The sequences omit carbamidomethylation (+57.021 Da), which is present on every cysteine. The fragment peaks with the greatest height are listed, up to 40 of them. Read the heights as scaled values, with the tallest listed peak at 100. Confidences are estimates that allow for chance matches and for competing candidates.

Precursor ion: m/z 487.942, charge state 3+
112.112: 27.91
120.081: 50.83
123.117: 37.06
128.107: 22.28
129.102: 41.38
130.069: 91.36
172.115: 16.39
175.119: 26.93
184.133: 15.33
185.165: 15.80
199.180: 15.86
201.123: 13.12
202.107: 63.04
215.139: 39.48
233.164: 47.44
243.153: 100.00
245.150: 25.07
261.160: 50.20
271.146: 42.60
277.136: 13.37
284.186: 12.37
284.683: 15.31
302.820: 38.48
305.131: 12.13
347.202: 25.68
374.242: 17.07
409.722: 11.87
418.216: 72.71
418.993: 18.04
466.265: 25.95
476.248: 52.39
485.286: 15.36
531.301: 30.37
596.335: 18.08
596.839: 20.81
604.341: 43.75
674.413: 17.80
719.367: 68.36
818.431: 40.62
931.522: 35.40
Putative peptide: [Delta:H(2)C(2)]-IMFLLVDKETAR
Confidence: 0.85
Runners-up: none found
PTMs: an acetaldehyde adduct on the N-terminus; Monoisotopic mass: 1460.8061 Da; Bond coverage: 9 of 11; Protein match: Na(+)/H(+) exchange regulatory cofactor NHE-RF3 (Pdzk1, Q9JIL4); Order not fixed by the main ion series: I1-M2, T10-A11
Explained peaks: a2 at 243.15, b3 at 418.22, y6 at 719.37, y4 at 476.25, immonium F at 120.08, internal FL at 261.16, internal FL-CO at 233.16, y5 at 604.34, b2 at 271.15, y7 at 818.43, y8 at 931.52, b4 at 531.30, a1 at 112.11, y1 at 175.12, y8²⁺ at 466.27, y3 at 347.20, y10²⁺+i at 596.84, y10²⁺ at 596.34, internal FLL at 374.24, y7²⁺ at 409.72

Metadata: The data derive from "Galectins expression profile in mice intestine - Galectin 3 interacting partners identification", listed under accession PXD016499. Derived from Mus musculus. The sample: strain: C57BL/6; material: jejunum enterocytes. Digestion was done with trypsin. Fragmentation was done with HCD.